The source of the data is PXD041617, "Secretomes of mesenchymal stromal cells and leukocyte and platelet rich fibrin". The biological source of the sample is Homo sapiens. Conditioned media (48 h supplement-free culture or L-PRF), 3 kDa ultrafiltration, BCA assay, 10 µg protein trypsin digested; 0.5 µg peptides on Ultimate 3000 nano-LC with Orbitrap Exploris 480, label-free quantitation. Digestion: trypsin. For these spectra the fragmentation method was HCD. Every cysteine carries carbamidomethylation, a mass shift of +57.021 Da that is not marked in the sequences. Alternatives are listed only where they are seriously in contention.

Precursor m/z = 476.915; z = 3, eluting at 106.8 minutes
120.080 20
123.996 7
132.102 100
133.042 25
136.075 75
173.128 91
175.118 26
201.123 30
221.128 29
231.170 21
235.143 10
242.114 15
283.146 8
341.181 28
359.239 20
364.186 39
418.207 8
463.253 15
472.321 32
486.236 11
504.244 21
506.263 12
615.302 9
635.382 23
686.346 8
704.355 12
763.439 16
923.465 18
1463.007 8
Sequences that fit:
1. TFSGICQYLLAR | 99%
Modifications: only the fixed ones; Chemical formula: C64H101N17O18S; Theoretical neutral mass: 1427.7231 Da; Measured neutral mass: 1427.723 Da; Stretches of unproven order: T1-I5, L10-A11
Assignments: {"y1": 175.12, "y3": 359.24, "y4": 472.32, "y5": 635.38, "y6": 763.44, "y7": 923.47, "b5": 506.26, "a2": 221.13, "imm(F)": 120.08, "imm(C(cam))": 133.04, "imm(Y)": 136.08}